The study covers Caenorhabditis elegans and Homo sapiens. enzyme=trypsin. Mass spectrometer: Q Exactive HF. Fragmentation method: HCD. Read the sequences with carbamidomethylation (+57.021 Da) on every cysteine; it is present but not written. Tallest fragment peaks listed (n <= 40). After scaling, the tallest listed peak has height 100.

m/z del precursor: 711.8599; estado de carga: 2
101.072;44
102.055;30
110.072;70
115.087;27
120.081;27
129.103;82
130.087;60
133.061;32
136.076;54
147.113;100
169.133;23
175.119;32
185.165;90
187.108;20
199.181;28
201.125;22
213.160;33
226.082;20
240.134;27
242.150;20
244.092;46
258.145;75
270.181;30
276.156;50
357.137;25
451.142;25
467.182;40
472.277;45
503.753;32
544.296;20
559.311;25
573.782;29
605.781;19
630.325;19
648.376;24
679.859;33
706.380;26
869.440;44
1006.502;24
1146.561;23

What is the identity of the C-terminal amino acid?
K = lysine.

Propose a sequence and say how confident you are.
1. VIGM[+15.9949]HYFSPVEK (very strong)

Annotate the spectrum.
102.055 (immonium E), 110.072 (immonium H), 120.081 (immonium F), 129.103 (y1-H2O), 130.087 (y1-NH3), 136.076 (immonium Y), 147.113 (y1), 185.165 (a2), 213.160 (b2), 258.145 (y2-H2O), 270.181 (b3), 276.156 (y2), 472.277 (y4), 503.753 (y8^2), 559.311 (y5), 573.782 (y10-CH4SO^2), 605.781 (y10^2), 679.859 (parent-CH4SO^2), 706.380 (y6), 869.440 (y7), 1006.502 (y8), 1146.561 (y10-CH4SO)

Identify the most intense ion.
mz=147.113; ion=y1; description=the last residue (K), charge 1+